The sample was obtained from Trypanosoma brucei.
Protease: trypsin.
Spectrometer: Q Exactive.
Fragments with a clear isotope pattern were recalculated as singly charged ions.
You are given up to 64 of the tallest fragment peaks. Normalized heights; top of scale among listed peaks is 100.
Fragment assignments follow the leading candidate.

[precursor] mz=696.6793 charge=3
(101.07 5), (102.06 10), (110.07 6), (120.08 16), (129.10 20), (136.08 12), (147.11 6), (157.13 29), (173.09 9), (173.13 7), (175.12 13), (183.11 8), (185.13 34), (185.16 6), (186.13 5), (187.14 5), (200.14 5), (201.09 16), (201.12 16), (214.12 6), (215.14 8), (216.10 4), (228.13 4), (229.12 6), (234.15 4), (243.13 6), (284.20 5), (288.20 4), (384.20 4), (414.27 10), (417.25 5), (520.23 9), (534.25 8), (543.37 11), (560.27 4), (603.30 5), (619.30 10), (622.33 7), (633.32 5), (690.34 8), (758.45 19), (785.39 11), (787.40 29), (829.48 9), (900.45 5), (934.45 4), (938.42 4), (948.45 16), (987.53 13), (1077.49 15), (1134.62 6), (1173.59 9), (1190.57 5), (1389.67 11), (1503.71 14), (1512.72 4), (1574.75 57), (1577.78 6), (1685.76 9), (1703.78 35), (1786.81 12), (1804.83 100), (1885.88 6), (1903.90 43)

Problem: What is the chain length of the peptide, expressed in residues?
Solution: Residues: 19.

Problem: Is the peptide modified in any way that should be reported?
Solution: No, there is none to report.

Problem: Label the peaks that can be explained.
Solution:
102.06  imm E
157.13  a2
173.09  int(EA-CO)
173.13  int(VT-CO)
175.12  y1
183.11  int(VT-H2O)
185.13  b2
201.09  int(EA)
201.12  int(VT)
229.12  int(DL)
284.20  b3
543.37  y4
948.45  b18-H2O++
987.53  y8
1173.59  y10
1389.67  y12
1503.71  y13
1574.75  y14
1685.76  y15-H2O
1703.78  y15
1804.83  y16
1885.88  y17-H2O
1903.90  y17

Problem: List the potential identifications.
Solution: ALVTEANSEADAEEDLRVR (confident, 99%)

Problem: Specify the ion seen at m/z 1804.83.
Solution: The peak at m/z 1804.83 comes from y16, that is, the last 16 residues (TEANSEADAEEDLRVR), charge 1+.

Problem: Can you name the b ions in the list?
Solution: b2 and b3.

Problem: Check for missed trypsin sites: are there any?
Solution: The number of missed sites is 1: after R17.